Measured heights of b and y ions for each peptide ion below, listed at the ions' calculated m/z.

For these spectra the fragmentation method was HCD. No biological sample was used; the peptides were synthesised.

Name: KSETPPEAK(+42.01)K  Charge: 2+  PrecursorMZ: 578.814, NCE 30
(147.113,25.0) (y1)
(216.134,10.0) (b2)
(317.218,13.0) (y2)
(345.177,7.0) (b3)
(356.205,2.0) (y6^2)
(388.255,13.0) (y3)
(446.225,17.0) (b4)
(505.761,3.0) (b9^2)
(614.351,13.0) (y5)
(711.404,100.0) (y6)
(769.373,9.0) (b7)
(812.451,22.0) (y7)
(840.410,10.0) (b8)
(941.494,19.0) (y8)
(1010.515,19.0) (b9)
(1028.526,64.0) (y9)

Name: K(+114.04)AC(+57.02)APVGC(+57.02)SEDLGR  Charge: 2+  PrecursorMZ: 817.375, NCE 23
(232.140,8.0) (y2)
(314.182,24.0) (b2)
(345.224,12.0) (y3)
(460.251,4.0) (y4)
(474.213,22.0) (b3)
(545.250,60.0) (b4)
(642.303,3.0) (b5)
(660.787,6.0) (y12^2)
(676.326,7.0) (y6)
(741.371,17.0) (b6)
(798.393,3.0) (b7)
(836.357,3.0) (y7)
(893.378,26.0) (y8)
(958.423,5.0) (b8)
(992.447,3.0) (y9)
(1089.499,100.0) (y10)
(1160.536,30.0) (y11)
(1289.525,11.0) (b11)
(1320.567,37.0) (y12)
(1391.604,7.0) (y13)
(1402.609,5.0) (b12)

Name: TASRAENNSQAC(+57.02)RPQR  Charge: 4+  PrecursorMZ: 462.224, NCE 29
(173.092,7.0) (b2)
(175.119,2.0) (y1)
(358.685,2.0) (y5^2)
(394.203,9.0) (y6^2)
(400.230,2.0) (y3)
(458.233,13.0) (y7^2)
(501.749,16.0) (y8^2)
(529.590,2.0) (y13^3)
(558.601,100.0) (y14^3)
(558.770,8.0) (y9^2)
(582.280,54.0) (y15^3)
(615.791,5.0) (y10^2)
(616.305,5.0) (b6)
(715.831,2.0) (y12^2)
(730.348,4.0) (b7)
(844.391,1.0) (b8)

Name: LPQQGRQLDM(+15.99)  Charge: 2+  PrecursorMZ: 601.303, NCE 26
(166.053,8.8) (y1)
(211.144,5.9) (b2)
(281.080,8.8) (y2)
(467.261,2.9) (b4)
(496.235,8.8) (y8^2)
(518.780,17.7) (b9^2)
(544.761,100.0) (y9^2)
(735.345,11.8) (y6)
(863.404,14.7) (y7)
(921.526,5.9) (b8)
(991.463,14.7) (y8)
(1036.553,5.9) (b9)

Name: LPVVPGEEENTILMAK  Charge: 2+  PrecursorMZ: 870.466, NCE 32
(147.113,9.0) (y1)
(211.144,64.0) (b2)
(218.150,13.0) (y2)
(310.213,100.0) (b3)
(349.190,11.0) (y3)
(409.281,44.0) (b4)
(462.274,12.0) (y4)
(506.334,1.0) (b5)
(575.359,4.0) (y5)
(666.329,37.0) (y12^2)
(676.406,4.0) (y6)
(715.863,9.0) (y13^2)
(790.449,6.0) (y7)
(919.492,4.0) (y8)
(950.483,1.0) (b9)
(1048.534,5.0) (y9)
(1064.526,1.0) (b10)
(1165.573,3.0) (b11)
(1177.577,3.0) (y10)
(1234.598,10.0) (y11)
(1278.658,2.0) (b12)
(1331.651,98.0) (y12)
(1430.720,5.0) (y13)
(1529.788,4.0) (y14)

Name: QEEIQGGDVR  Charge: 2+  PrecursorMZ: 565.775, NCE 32
(175.119,9.0) (y1)
(258.108,13.0) (b2)
(274.187,100.0) (y2)
(316.162,3.0) (y6^2)
(372.704,2.0) (y7^2)
(387.151,14.0) (b3)
(389.214,2.0) (y3)
(446.236,6.0) (y4)
(500.235,3.0) (b4)
(503.257,65.0) (y5)
(631.316,60.0) (y6)
(744.400,21.0) (y7)
(873.442,26.0) (y8)
(1002.485,5.0) (y9)

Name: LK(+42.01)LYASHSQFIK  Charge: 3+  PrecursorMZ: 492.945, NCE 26
(147.113,10.0) (y1)
(260.197,3.0) (y2)
(284.197,35.0) (b2)
(380.211,5.0) (y6^2)
(397.281,6.0) (b3)
(407.265,2.0) (y3)
(423.727,6.0) (y7^2)
(428.240,3.0) (b7^2)
(459.246,13.0) (y8^2)
(535.324,2.0) (y4)
(535.785,7.0) (b9^2)
(540.777,30.0) (y9^2)
(560.344,2.0) (b4)
(597.319,100.0) (y10^2)
(609.319,7.0) (b10^2)
(622.356,14.0) (y5)
(682.372,43.0) (y11^2)
(759.415,6.0) (y6)
(846.447,8.0) (y7)
(917.484,14.0) (y8)
(1070.563,2.0) (b9)
(1080.547,7.0) (y9)
(1217.631,3.0) (b10)

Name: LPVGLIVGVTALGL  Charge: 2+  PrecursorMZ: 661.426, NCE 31
(132.102,90.0) (y1)
(189.123,100.0) (y2)
(211.144,63.3) (b2)
(302.207,38.3) (y3)
(310.213,18.3) (b3)
(367.234,21.7) (b4)
(480.318,38.3) (b5)
(593.402,23.3) (b6)
(692.471,26.7) (b7)
(749.492,31.7) (b8)
(848.560,46.7) (b9)
(949.608,35.0) (b10)
(1020.645,60.0) (b11)

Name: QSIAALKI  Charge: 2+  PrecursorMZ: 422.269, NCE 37
(132.102,15.0) (y1)
(216.098,13.0) (b2)
(260.197,100.0) (y2)
(329.182,5.0) (b3)
(356.721,8.0) (b7^2)
(373.281,16.0) (y3)
(400.219,2.0) (b4)
(444.318,17.0) (y4)
(471.256,1.0) (b5)
(515.355,29.0) (y5)
(628.439,2.0) (y6)
(712.435,2.0) (b7)
(715.471,1.0) (y7)